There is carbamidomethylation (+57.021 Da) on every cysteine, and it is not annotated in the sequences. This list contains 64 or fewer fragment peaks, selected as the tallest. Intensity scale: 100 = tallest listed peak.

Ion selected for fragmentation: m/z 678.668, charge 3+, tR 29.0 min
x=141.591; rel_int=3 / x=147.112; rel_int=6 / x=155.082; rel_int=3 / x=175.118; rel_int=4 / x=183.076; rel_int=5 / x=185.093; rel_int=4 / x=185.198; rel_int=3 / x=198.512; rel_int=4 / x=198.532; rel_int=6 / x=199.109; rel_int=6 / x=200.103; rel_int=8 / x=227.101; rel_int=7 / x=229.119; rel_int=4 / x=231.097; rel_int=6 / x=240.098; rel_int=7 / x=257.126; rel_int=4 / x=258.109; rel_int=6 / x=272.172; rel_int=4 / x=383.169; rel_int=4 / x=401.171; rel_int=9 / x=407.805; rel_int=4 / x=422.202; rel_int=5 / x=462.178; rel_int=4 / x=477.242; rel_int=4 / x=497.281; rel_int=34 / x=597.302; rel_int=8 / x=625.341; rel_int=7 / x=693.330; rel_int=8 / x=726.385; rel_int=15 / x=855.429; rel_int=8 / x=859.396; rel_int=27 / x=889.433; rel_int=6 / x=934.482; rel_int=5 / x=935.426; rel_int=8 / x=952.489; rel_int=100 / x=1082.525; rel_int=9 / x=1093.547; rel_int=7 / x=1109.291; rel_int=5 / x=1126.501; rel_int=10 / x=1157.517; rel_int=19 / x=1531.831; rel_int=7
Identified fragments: {"y(8)": 952.489, "y(4)": 497.281, "y(6)": 726.385, "b(12)": 1082.525, "b(6)": 401.171, "y(7)": 855.429, "b(8)": 597.302, "internal EP": 227.101, "internal EQ-H2O": 240.098, "y(5)": 625.341, "internal EQ": 258.109, "internal ET": 231.097, "internal EP-CO": 199.109, "y(8)-H2O": 934.482, "b(6)-H2O": 383.169, "y(1)": 175.118, "internal VE": 229.119, "y(2)": 272.172}
Peptide call: ASGGGAPVVEQEPETQPQPR, probability 90%
Theoretical neutral mass: 2032.9814 Da | Explained intensity: 60% | Backbone bonds with an ion: 9 of 19 | Species: Sordaria macrospora | Measured neutral mass: 2032.982 Da | Cleavage: one end was not made by the enzyme

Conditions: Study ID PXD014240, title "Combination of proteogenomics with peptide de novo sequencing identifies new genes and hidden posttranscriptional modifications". Biological source: Sordaria macrospora. Sample details: strain: R19027 (wild type); genotype: wild type; genome: PRJNA391581; material: mycelium; time: 7 days; medium: BMM liquid medium; method: trypsin digestion, pH 8. The digest was prepared with trypsin.